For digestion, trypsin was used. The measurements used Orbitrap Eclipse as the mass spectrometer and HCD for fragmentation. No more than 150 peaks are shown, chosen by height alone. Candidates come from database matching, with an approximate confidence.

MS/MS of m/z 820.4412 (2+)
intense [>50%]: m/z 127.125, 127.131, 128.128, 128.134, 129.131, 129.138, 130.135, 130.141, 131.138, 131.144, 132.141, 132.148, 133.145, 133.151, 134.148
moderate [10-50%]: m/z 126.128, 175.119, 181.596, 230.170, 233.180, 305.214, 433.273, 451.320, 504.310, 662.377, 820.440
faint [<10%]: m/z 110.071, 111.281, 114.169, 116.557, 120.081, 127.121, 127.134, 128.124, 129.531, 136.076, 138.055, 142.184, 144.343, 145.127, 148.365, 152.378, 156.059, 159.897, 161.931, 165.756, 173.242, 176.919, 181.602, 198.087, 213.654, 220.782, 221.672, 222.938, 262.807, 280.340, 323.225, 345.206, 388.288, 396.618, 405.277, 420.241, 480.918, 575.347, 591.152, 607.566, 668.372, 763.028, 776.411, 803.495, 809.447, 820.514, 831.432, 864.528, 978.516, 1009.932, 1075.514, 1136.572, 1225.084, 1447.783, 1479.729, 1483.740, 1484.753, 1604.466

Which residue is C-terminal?
It is lysine (K).

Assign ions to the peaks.
* 133.145 = reporter
* 128.128 = reporter
* 127.131 = reporter
* 132.141 = reporter
* 132.148 = reporter
* 127.125 = reporter
* 128.134 = reporter
* 133.151 = reporter
* 129.131 = reporter
* 131.144 = reporter
* 129.138 = reporter
* 131.138 = reporter
* 134.148 = reporter
* 130.135 = reporter
* 130.141 = reporter
* 126.128 = reporter
* 433.273 = b1+
* 820.440 = parent++
* 305.214 = intact tag
* 451.320 = y1+
* 504.310 = b2+
* 662.377 = b4+
* 575.347 = b3+
* 831.432 = y4+
* 136.076 = Y immonium
* 668.372 = y3+
* 1075.514 = b7+
* 1136.572 = y7+
* 809.447 = b5+
* 128.124 = reporter
* 127.121 = reporter
* 120.081 = F immonium
* 405.277 = a1+
* 127.134 = reporter

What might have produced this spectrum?
[+304.2071]-QAASFYCNK[+304.2071]
Probability correct: 99%
Alternative assignments: none close

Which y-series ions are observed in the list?
y1, y3, y4 and y7.

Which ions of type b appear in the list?
b1, b2, b3, b4, b5 and b7.

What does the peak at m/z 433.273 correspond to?
That peak, m/z 433.273, is b1+: the first residue (Q), charge 1+.

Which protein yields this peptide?
4-hydroxyphenylpyruvate dioxygenase (Hpd, P49429), residues 31 to 39.